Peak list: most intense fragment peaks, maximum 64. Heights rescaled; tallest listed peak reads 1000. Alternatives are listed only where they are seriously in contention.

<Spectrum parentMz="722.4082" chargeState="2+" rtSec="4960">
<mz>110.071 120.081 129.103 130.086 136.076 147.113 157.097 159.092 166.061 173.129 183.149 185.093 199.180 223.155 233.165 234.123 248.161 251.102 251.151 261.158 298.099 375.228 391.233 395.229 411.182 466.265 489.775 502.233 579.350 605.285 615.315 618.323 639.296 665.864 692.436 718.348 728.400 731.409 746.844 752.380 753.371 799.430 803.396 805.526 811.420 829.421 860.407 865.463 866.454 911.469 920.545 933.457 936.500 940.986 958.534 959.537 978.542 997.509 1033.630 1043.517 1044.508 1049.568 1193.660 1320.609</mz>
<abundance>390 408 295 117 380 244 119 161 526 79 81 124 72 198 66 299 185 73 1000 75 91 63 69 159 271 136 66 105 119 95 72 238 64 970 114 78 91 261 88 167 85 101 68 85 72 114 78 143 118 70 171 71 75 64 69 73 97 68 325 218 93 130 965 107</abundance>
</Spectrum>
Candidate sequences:
1. IHC(+57.02)LDILLAFTK: 99%
Modified residues: carbamidomethylation on C3
Chemical formula: C67H110N16O17S
Monoisotopic mass: 1442.7956 Da
Precursor mass error: +4.4 ppm
Bonds covered: 11 of 11
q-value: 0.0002
Taxon: Mus musculus
Fragment ions: 110.071: imm H | 120.081: imm F | 129.103: y1-H2O | 130.086: y1-NH3 | 147.113: y1 | 223.155: a2 | 248.161: y2 | 251.151: b2 | 298.099: int(HC(+57.02)) | 395.229: y3 | 411.182: b3 | 466.265: y4 | 489.775: b8^2 | 502.233: int(C(+57.02)LDI) | 579.350: y5 | 639.296: b5 | 665.864: y11^2 | 692.436: y6 | 752.380: b6 | 805.526: y7 | 865.463: b7 | 920.545: y8 | 978.542: b8 | 1033.630: y9 | 1193.660: y10

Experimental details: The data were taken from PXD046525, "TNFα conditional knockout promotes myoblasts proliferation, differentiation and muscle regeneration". This one is from Mus musculus. Sample conditions: material: primary myoblasts; genotype: floxed control (Tnf flox); time: 2 days differentiation; extract: cytoplasmic protein fraction. Digestion protease: trypsin. Note that the data were acquired on Orbitrap Exploris 480 with HCD fragmentation.